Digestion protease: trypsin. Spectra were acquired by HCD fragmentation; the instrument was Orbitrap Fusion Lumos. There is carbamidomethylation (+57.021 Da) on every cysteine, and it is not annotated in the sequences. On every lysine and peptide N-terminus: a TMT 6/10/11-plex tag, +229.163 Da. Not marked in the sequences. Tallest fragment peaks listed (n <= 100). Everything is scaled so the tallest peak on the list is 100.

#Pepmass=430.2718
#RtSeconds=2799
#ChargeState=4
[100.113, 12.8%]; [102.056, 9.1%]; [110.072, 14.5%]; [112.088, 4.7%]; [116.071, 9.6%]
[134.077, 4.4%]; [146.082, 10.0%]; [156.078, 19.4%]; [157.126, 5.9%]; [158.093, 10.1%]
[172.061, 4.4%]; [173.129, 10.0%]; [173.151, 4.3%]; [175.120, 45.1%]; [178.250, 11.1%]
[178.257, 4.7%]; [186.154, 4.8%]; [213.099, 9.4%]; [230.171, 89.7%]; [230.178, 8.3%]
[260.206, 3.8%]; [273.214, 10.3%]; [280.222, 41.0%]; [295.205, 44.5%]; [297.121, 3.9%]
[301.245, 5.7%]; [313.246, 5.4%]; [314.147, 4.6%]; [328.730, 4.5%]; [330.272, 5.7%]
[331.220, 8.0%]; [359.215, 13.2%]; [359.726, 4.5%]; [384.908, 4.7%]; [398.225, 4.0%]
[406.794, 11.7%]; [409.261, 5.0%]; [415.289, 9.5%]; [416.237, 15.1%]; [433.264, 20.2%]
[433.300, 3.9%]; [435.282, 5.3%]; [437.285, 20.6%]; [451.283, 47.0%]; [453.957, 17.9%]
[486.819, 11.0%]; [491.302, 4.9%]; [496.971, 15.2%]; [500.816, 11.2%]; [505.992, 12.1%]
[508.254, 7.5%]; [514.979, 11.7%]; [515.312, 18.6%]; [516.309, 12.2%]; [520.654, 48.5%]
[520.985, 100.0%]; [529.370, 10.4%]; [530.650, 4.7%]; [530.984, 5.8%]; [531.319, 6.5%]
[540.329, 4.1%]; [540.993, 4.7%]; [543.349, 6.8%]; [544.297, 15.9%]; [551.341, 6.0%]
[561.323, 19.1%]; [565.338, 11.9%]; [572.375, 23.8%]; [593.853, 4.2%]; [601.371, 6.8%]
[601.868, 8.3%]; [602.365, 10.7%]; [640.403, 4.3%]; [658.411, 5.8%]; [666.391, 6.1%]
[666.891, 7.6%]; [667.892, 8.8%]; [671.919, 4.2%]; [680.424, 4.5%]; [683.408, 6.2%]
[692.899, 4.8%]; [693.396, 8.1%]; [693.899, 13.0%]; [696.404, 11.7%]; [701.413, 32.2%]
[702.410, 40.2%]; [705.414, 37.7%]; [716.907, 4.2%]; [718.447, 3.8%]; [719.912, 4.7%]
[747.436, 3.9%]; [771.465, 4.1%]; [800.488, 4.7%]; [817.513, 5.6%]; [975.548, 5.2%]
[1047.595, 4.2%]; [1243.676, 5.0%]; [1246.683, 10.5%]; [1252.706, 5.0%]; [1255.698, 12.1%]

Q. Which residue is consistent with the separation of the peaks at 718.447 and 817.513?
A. The residue matching the gap of 99.066 is valine (V), residue mass 99.068.

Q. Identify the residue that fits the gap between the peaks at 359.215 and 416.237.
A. The match is glycine (G): gap 57.022, residue mass 57.021.

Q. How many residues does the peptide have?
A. Residues: 9.

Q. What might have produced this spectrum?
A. EGQKVEGKR
ID confidence: secure, 99%
Runners-up: none close

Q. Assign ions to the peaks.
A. [(175.120, "y1 +R"), (295.205, "y3++ +GK"), (718.447, "y4 +E"), (359.726, "y4++"), (817.513, "y5 +V"), (409.261, "y5++"), (453.957, "y8+++ +GQK"), (359.215, "b1 +E"), (416.237, "b2 +G"), (544.297, "b3 +Q"), (451.283, "b4++ +K"), (500.816, "b5++ +V"), (565.338, "b6++ +E"), (593.853, "b7++ +G"), (158.093, "y1-NH3"), (572.375, "y3-NH3"), (701.413, "y4-NH3"), (800.488, "y5-NH3"), (671.919, "y8-NH3++"), (398.225, "b2-H2O"), (331.220, "a1"), (543.349, "int(GQK)"), (102.056, "immonium E"), (112.088, "immonium R-NH3"), (230.171, "tag ion")]

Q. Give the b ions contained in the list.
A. b1, b2, b3, b4, b5, b6 and b7.

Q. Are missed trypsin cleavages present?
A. The chain stayed uncut after K4 and K8, which makes 2.